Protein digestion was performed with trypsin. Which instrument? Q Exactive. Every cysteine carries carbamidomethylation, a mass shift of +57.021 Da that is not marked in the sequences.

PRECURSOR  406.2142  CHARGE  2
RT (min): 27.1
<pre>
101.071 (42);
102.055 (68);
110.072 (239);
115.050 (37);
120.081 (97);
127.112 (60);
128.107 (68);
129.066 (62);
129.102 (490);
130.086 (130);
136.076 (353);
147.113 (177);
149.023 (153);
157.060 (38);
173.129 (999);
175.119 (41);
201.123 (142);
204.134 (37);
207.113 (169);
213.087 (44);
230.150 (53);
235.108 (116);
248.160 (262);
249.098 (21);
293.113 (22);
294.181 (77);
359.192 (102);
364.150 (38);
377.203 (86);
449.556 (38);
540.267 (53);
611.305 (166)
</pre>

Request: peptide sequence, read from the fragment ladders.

For precursor m/z 406.2142 and charge 2+: neutral mass 810.414 Da.

y ions read from the C-terminal end; the starting point is water plus a proton (19.018):
y1 147.113: +128.095 = K
y2 248.160: +101.047 = T
y3 377.203: +129.043 = E
y4 540.267: +163.064 = Y
y5 611.305: +71.038 = A
What is left from the last y ion to MH+: 200.12 = tentatively L/I + S, or T + V, order unknown

Partial sequence: <200.12>AYETK.

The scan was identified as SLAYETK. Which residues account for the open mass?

200.12 Da is SL, whose residues add up to 200.116.
The peptide's calculated mass is 810.412 Da.

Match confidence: 0.99
Assigned peaks:
mz,ion
102.06,E immonium
129.10,y1-H2O+
130.09,y1-NH3+
136.08,Y immonium
147.11,y1+
173.13,a2+
201.12,b2+
207.11,internal AY-CO
230.15,y2-H2O+
235.11,internal AY
248.16,y2+
293.11,internal YE
359.19,y3-H2O+
364.15,internal AYE
377.20,y3+
540.27,y4+
611.31,y5+